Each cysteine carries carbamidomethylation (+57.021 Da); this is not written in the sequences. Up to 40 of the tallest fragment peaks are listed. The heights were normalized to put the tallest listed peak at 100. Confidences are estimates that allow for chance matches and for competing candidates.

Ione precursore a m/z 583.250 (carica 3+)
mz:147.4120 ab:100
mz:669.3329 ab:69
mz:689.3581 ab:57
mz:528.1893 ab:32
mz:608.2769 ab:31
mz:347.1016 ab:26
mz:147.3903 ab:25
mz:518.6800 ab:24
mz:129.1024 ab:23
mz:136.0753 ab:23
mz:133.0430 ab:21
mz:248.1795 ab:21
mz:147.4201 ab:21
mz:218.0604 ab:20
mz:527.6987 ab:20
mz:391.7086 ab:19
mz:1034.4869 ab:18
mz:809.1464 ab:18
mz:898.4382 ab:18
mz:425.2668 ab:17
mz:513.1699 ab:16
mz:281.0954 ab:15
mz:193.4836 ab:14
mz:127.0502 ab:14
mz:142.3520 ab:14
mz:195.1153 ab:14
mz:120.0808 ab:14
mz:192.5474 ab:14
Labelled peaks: a1 133.04, b2 218.06, b3 347.10, y6^2+ 391.71, y3 425.27, y10^2+ 608.28, y5 669.33
ID: CGESVCGTDLEDHIR - 0.90
PTMs: only the fixed ones
Chemical formula: C68H110N22O28S2
Monoisotopic mass: 1746.7301 Da
Matched intensity: 28%
Bond coverage: 6 of 14
Residues whose order the peaks leave open: C1-G2, S4-V5, C6-D9, E11-D12, H13-R15

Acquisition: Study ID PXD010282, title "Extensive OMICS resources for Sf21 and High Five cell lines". Species in the dataset: Spodoptera frugiperda and Trichoplusia ni. Experimental condition: strain: High Five; material: cells; extract: tryptic peptides, high pH reversed-phase prefractionated; method: MaxQuant Andromeda peak list, HCD FTMS. The peptides result from digestion with trypsin. Fragments with a clear isotope pattern were recalculated as singly charged ions.